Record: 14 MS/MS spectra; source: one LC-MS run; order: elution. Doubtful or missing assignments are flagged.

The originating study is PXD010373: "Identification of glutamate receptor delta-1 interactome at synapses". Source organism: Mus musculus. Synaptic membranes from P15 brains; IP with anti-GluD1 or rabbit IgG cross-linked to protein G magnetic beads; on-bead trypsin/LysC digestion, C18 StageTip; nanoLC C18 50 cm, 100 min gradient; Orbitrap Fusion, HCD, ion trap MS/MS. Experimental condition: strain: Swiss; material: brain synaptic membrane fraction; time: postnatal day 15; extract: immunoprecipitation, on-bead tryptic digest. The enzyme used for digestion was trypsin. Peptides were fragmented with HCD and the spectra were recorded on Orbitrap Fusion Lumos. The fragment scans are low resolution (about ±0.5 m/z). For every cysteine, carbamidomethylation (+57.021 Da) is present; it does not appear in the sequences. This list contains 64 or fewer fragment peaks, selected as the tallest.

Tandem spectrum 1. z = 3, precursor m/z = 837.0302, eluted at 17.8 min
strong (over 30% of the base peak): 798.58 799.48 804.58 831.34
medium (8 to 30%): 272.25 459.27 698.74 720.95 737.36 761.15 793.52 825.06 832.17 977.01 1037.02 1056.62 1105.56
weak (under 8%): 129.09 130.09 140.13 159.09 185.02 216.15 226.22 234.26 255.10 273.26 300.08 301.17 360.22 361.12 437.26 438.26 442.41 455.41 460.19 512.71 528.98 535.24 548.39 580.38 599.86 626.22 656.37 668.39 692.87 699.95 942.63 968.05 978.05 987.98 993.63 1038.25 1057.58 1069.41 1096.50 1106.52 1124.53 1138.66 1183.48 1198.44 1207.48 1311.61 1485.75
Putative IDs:
  WLHSGRGDDASEEGQNGSS[Phospho]PKSK (90%)
Share of listed intensity explained: 57%; Species: Mus musculus; Observed mass: 2508.069 Da
Identified fragments: 129.09: y1-H2O, 234.26: y2, 272.25: a2, 300.08: b2, 437.26: b3, 459.27: y4, 460.19: y4 iso1, 512.71: b9++, 535.24: y10++, 548.39: b10++, 626.22: y5, 656.37: b12++, 698.74: y13-H2O++, 720.95: b13++, 737.36: b6, 804.58: parent-H3PO4+++, 831.34: parent-H2O+++, 942.63: b18++, 977.01: b19-H3PO4++, 987.98: y20-H3PO4++, 993.63: y19++, 1037.02: y20++, 1056.62: y21-H3PO4++, 1069.41: y10, 1096.50: y21-H2O++, 1105.56: y21++, 1138.66: b21++, 1198.44: y11, 1311.61: b12, 1485.75: y14

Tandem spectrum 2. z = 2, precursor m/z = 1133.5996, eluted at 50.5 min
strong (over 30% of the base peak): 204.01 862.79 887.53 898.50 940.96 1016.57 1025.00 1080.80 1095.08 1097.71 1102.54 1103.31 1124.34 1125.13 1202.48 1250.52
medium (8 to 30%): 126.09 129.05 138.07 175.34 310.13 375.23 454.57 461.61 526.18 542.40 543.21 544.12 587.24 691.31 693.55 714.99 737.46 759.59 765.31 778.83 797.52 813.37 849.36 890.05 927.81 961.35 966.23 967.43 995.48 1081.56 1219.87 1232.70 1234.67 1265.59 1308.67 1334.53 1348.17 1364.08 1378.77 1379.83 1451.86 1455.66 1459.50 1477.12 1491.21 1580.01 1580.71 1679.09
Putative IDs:
  STGELVVQWHLKPVEQEAKS with an M+1 precursor (99%)
Share of listed intensity explained: 26%; Species: Mus musculus; Observed mass: 2265.185 Da (M+1 peak)
Identified fragments: 375.23: b4, 587.24: b6, 691.31: y6, 797.52: b8-NH3, 887.53: y8, 1016.57: b18++, 1080.80: b19++ or y19-H2O++, 1124.34: parent-H2O++, 1232.70: b11-H2O, 1250.52: b11, 1265.59: y11, 1378.77: b12, 1379.83: b12 iso1, 1451.86: y12

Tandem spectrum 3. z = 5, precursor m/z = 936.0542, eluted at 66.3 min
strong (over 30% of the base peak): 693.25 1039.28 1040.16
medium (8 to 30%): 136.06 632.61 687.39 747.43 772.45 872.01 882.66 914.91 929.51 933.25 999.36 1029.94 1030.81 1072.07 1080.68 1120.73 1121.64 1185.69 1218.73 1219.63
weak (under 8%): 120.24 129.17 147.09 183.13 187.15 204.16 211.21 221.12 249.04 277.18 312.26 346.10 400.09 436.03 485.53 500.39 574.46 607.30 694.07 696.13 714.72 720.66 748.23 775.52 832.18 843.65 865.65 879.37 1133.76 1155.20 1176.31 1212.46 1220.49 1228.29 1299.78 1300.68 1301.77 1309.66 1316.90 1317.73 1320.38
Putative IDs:
  AVTKDQEPIGEMKEEEEDTFEYPDTTIDLSHLQSQRPLQK with an M+1 precursor (90%)
Share of listed intensity explained: 39%; Species: Mus musculus; Observed mass: 4675.235 Da (M+1 peak)
Identified fragments: 120.24: imm. F, 136.06: imm. Y, 147.09: y1, 400.09: b4, 772.45: b7, 775.52: y13++, 832.18: y14++, 843.65: b15++, 882.66: y15++, 933.25: y16++, 1029.94: b18++, 1039.28: y18++ or b10, 1080.68: b19++ or y9-NH3, 1218.73: b21++, 1299.78: b12

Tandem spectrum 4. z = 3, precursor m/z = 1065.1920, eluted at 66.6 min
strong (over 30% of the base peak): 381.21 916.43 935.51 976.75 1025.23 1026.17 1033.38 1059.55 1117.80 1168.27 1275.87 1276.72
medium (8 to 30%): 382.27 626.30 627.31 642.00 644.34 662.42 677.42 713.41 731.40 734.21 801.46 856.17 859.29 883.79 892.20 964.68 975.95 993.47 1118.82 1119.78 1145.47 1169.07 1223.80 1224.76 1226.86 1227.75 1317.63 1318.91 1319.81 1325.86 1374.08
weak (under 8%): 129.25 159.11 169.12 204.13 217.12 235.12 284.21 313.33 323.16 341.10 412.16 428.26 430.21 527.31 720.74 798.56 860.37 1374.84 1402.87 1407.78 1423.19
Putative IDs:
  TDSSGPVSQTGQPAGDLELAPSRLS[Phospho]PALPHK (80%)
  TDSSGPVSQTGQPAGDLELAPS[Phospho]RLSPALPHK (15%)
The site of the modification is ambiguous.
Species: Mus musculus; Observed mass: 3192.554 Da
Identified fragments (best match): 129.25: y1-H2O, 217.12: b2, 284.21: y2, 381.21: y3, 382.27: y3 iso1, 527.31: b6-H2O, 626.30: b7-H2O, 642.00: y11++, 644.34: b7, 662.42: y6, 713.41: b8-H2O, 731.40: b8 or y7-H3PO4, 734.21: y13++ or b16-H2O++, 798.56: y14++, 859.29: b9, 883.79: y26-H3PO4+++ or y25+++, 892.20: y17-H3PO4++, 916.43: y26+++, 935.51: y27+++, 976.75: y18++, 993.47: y29+++, 1025.23: y19++, 1059.55: parent-H2O+++, 1117.80: y21++, 1145.47: b12, 1168.27: y22++, 1226.86: y24-H3PO4++, 1275.87: y24++, 1374.08: y26++

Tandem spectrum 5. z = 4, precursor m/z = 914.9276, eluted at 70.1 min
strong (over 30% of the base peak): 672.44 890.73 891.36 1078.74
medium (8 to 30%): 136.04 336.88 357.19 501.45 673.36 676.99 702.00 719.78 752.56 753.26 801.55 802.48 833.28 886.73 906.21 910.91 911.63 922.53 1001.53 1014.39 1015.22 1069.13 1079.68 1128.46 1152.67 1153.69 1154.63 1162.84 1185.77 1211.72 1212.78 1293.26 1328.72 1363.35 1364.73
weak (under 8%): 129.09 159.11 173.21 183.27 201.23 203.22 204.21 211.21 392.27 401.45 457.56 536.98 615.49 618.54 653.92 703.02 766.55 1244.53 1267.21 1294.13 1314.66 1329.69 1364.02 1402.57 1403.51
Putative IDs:
  VMGS[Phospho]PEKSDIYDVGAGQHLELDYASLEPSRQGK (65%)
  VMGSPEKS[Phospho]DIYDVGAGQHLELDYASLEPSRQGK (10%)
The site of the modification is ambiguous.
Observed mass: 3655.681 Da
Identified fragments (best match): 129.09: y1-H2O, 136.04: imm. Y, 203.22: a2, 336.88: y6++, 357.19: b4-H3PO4, 401.45: y7++, 501.45: y9++, 536.98: y10++, 672.44: y6, 673.36: y6 iso1, 676.99: y18+++, 702.00: b12++, 752.56: y21+++, 766.55: b15-H3PO4++, 801.55: y7, 802.48: y7 iso1, 890.73: parent-H3PO4++++, 1001.53: y9, 1014.39: y18++, 1078.74: y20++, 1128.46: y21++, 1162.84: b22-H3PO4++, 1185.77: y22++, 1211.72: b22++, 1244.53: b23-H3PO4++, 1267.21: y23++, 1293.26: b23++, 1314.66: y24-H2O++, 1328.72: b24++, 1363.35: b25-H2O++, 1402.57: b12

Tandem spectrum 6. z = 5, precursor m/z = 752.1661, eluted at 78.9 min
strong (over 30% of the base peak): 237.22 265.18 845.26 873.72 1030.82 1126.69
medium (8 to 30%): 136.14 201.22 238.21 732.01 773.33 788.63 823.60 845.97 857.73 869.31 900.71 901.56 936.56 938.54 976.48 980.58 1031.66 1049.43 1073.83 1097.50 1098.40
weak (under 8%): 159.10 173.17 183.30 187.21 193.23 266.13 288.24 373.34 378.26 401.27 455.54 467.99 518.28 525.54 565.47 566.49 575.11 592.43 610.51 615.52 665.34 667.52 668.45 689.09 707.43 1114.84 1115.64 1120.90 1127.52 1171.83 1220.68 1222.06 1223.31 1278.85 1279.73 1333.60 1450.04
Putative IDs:
  TYLSAEYNLETSRHEGLDVIENAVDNLDSRSDK with an M+3 precursor (98%)
Share of listed intensity explained: 55%; Species: Mus musculus; Observed mass: 3755.794 Da (M+3 peak)
Identified fragments: 136.14: imm. Y, 237.22: a2, 265.18: b2, 378.26: b3, 467.99: y8++, 525.54: y9++, 592.43: y5, 610.51: y11++, 665.34: b6, 667.52: y12++, 707.43: y6, 732.01: y13++, 788.63: y14++, 845.97: b22+++, 857.73: y23+++, 900.71: y24+++, 938.54: y25+++, 976.48: y26+++, 980.58: y18++, 1030.82: y27+++, 1049.43: y9, 1073.83: y28+++, 1097.50: y29+++, 1126.69: y30+++, 1333.60: y12

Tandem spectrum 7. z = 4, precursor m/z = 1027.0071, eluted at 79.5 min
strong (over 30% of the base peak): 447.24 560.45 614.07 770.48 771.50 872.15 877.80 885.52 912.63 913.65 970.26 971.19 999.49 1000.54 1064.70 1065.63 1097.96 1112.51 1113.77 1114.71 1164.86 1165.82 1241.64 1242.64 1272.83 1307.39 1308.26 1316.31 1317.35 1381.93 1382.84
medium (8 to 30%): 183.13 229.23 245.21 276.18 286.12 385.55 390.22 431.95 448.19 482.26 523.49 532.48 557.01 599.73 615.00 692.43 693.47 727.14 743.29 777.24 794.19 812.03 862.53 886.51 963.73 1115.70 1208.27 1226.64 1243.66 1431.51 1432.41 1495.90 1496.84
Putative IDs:
  RHSTPIGISNYPESTIATSDVTSESMVEINDPLLGNEK with an M+3 precursor (98%)
Share of listed intensity explained: 57%; Observed mass: 4103.999 Da (M+3 peak)
Identified fragments: 276.18: y2, 390.22: y3, 431.95: b8++, 447.24: y4, 448.19: y4 iso1, 482.26: b4, 532.48: b10++, 557.01: y10++, 560.45: y5, 614.07: b11++, 692.43: b6, 727.14: b13++, 743.29: b21+++, 770.48: y7, 771.50: y7 iso1, 862.53: b8, 877.80: b25+++ or b16++, 885.52: y8, 886.51: y8 iso1, 963.73: b18++, 999.49: y9, 1000.54: y9 iso1, 1064.70: b20++, 1112.51: y10, 1164.86: b22++, 1208.27: b23++, 1226.64: b11, 1241.64: y11, 1242.64: y11 iso1, 1272.83: b24++, 1316.31: b25++ or y37+++, 1381.93: b26++, 1431.51: b27++, 1495.90: b28++

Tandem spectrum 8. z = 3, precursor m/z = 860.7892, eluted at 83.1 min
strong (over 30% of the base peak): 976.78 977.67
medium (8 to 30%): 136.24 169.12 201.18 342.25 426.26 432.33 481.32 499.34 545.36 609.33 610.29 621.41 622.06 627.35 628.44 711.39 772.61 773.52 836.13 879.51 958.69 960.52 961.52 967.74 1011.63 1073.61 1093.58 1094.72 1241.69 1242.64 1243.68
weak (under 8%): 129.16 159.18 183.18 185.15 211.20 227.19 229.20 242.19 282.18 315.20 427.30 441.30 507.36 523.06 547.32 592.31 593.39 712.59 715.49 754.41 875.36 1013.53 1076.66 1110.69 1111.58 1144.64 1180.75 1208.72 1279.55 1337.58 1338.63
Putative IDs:
  NSPSLQPPSPGSSTPALTSGGILGLSR with an M+2 precursor (90%)
Share of listed intensity explained: 51%; Species: Mus musculus; Observed mass: 2579.346 Da (M+2 peak)
Identified fragments: 185.15: b2-NH3, 282.18: b3-NH3, 432.33: y4, 481.32: b5-H2O, 499.34: b5, 545.36: y5, 609.33: b6-H2O, 621.41: y13++, 627.35: b6, 628.44: b6 iso1, 754.41: y8-H2O, 772.61: y8, 773.52: y8 iso1, 836.13: y18++, 879.51: y19++, 960.52: y10, 967.74: y21-H2O++, 976.78: y21++, 1073.61: y11, 1093.58: b24-H2O++, 1144.64: y12, 1241.69: y13, 1242.64: y13 iso1, 1337.58: b14, 1338.63: b14 iso1

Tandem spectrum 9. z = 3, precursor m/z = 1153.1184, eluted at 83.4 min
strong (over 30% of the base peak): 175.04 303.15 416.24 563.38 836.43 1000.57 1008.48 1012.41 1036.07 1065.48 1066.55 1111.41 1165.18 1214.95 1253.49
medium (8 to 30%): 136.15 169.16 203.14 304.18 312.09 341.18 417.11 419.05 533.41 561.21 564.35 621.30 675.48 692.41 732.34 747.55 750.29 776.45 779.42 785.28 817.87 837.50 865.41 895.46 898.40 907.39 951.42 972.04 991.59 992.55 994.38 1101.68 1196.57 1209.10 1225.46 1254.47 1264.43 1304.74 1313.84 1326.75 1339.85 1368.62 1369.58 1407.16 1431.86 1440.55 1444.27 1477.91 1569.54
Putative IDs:
  SDDTSDEDFVEEAGEEDGGSDGM[Oxidation]GGDGSEFLQR with an M+2 precursor (90%)
Share of listed intensity explained: 49%; Species: Mus musculus; Observed mass: 3456.333 Da (M+2 peak)
Identified fragments: 175.04: y1 or a2, 203.14: b2, 303.15: y2, 416.24: y3, 419.05: b4 or y7++, 533.41: y10++, 563.38: y4, 564.35: y4 iso1, 621.30: b6, 692.41: y5, 732.34: b7-H2O, 750.29: b7, 779.42: y6, 836.43: y7, 837.50: y7 iso1, 865.41: b8, 951.42: y8, 994.38: b9-H2O, 1008.48: y9, 1012.41: b9, 1065.48: y10, 1066.55: y10 iso1, 1111.41: b10, 1369.58: b12, 1440.55: b13, 1569.54: y30++

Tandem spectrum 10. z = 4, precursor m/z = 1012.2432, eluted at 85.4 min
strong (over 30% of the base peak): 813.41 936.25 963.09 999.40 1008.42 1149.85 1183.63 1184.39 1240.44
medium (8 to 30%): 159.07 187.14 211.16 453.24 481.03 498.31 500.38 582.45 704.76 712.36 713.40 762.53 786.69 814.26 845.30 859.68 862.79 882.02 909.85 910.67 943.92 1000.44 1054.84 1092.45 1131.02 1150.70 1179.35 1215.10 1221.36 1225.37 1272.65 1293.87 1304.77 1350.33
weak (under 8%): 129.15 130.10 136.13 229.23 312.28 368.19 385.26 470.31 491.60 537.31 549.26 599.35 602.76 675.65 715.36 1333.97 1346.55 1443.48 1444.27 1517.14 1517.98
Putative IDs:
  GGVNGLTGDLEFGENGGNPNVHFEILGTNYGEELGRGVR with an M+1 precursor (55%)
  GGVNGLTGDLEFGENGGNPN[Deamidated]VHFEILGTNYGEELGRGVR (15%)
  GGVNGLTGDLEFGEN[Deamidated]GGNPNVHFEILGTNYGEELGRGVR (10%)
  GGVNGLTGDLEFGENGGNPNVHFEILGTN[Deamidated]YGEELGRGVR (5%)
A deamidated peptide is hard to tell from a heavier isotope of the unmodified one.
Species: Mus musculus; Observed mass: 4044.944 Da (M+1 peak)
Identified fragments (best match): 136.13: imm. Y, 368.19: b5-NH3, 385.26: b5, 498.31: b6, 599.35: b7, 786.69: y21+++ or y7, 862.79: y24+++, 882.02: y16++, 1054.84: y29+++, 1092.45: y30+++, 1131.02: y20++ or y31+++, 1149.85: y32+++, 1179.35: y21++, 1183.63: y33+++, 1221.36: y34+++, 1346.55: b14, 1350.33: y25++, 1517.14: y28++

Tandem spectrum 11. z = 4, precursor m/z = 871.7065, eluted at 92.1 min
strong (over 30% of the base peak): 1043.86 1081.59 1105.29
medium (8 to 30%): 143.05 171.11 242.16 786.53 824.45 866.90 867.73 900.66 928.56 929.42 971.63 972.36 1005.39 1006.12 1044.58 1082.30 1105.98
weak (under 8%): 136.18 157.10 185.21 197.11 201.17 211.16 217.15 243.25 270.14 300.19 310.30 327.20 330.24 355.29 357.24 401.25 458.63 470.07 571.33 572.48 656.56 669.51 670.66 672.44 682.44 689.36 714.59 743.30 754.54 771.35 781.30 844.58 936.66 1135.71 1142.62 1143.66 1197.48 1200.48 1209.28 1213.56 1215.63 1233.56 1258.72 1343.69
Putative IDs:
  GLALDTEAELERQDAALDGITVAVDRATLNVDK with an M+1 precursor (90%)
Share of listed intensity explained: 62%; Species: Mus musculus; Observed mass: 3482.797 Da (M+1 peak)
Identified fragments: 143.05: a2, 171.11: b2, 242.16: b3, 327.20: a4, 355.29: b4, 470.07: b5, 571.33: b6, 682.44: b7-H2O, 689.36: y6, 771.35: b8, 781.30: y22+++, 786.53: y15++, 824.45: y23+++, 866.90: parent-H2O++++, 900.66: y17++, 928.56: y26+++, 971.63: y19++ or y27+++, 1005.39: y28+++, 1043.86: y29+++, 1081.59: y30+++, 1105.29: y31+++, 1142.62: b11

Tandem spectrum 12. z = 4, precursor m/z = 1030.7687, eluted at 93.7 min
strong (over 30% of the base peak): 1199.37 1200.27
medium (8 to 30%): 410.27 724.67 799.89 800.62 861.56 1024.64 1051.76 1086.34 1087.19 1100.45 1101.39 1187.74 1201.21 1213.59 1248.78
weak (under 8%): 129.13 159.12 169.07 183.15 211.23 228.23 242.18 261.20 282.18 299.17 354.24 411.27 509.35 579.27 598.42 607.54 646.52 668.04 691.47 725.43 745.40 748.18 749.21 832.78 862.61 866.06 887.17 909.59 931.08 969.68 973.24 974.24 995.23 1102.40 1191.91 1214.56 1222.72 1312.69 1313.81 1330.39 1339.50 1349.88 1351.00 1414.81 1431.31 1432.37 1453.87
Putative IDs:
  PAANMMENLQLPALQVPEPQGAPEGSAVWSSSSTPTLRR with an M+2 precursor (90%)
Share of listed intensity explained: 40%; Species: Mus musculus; Observed mass: 4119.046 Da (M+2 peak)
Identified fragments: 159.12: imm. W, 169.07: b2, 354.24: b4, 724.67: y21+++ or y13++, 745.40: b7, 799.89: y23+++, 909.59: y17++, 1086.34: y21++, 1100.45: b10, 1199.37: y23++, 1213.59: b11, 1214.56: b11 iso1, 1248.78: y24++, 1312.69: y25++

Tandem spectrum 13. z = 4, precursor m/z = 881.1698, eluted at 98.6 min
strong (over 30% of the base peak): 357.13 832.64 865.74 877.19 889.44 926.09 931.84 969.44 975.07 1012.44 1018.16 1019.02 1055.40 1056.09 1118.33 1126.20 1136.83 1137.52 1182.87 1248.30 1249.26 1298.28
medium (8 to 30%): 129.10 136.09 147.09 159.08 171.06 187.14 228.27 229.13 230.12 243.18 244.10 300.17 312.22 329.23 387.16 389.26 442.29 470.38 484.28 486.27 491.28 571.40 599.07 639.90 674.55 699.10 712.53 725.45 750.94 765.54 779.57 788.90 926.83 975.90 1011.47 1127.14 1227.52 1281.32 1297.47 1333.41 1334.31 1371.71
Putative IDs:
  IGGELEEQAVMLDDFSHELESTQSRLDNVMK with an M+1 precursor (95%)
Share of listed intensity explained: 49%; Species: Mus musculus; Observed mass: 3520.650 Da (M+1 peak)
Identified fragments: 129.10: y1-H2O, 147.09: y1, 171.06: b2, 228.27: b3, 329.23: a4, 357.13: b4, 442.29: a5, 470.38: b5, 491.28: y4, 571.40: a6, 639.90: y11++, 674.55: y17+++, 788.90: y20+++, 832.64: y21+++, 865.74: y22+++, 889.44: y23+++, 931.84: y24+++, 975.07: y25+++, 1018.16: y26+++, 1126.20: y19++, 1136.83: y30+++, 1182.87: y20++, 1248.30: y21++, 1297.47: y22++, 1333.41: y23++

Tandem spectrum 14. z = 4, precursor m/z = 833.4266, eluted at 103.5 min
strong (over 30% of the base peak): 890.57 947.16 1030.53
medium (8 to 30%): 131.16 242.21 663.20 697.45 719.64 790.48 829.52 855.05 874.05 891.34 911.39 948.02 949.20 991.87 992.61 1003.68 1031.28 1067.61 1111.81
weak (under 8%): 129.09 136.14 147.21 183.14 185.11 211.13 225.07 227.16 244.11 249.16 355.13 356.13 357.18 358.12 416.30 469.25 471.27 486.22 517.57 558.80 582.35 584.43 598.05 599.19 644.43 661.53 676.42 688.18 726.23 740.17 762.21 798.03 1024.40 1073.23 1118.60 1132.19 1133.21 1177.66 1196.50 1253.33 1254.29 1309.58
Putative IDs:
  LQDELLLNKEQLLAEMERMQMEIDQLR with an M+1 precursor (60%)
  LQDELLLN[Deamidated]KEQLLAEMERMQMEIDQLR (25%)
Species: Mus musculus; Observed mass: 3329.677 Da (M+1 peak)
Identified fragments (best match): 225.07: b2-NH3, 242.21: b2, 357.18: b3, 416.30: y3, 469.25: b4-NH3, 486.22: b4, 644.43: y5, 663.20: b11++, 719.64: b12++, 790.48: y12++, 855.05: y13++, 890.57: y14++, 911.39: y22+++, 947.16: y15++, 949.20: y23+++, 991.87: y24+++, 1003.68: y16++, 1030.53: y25+++, 1067.61: b9 or y17++, 1132.19: y18++, 1253.33: y20++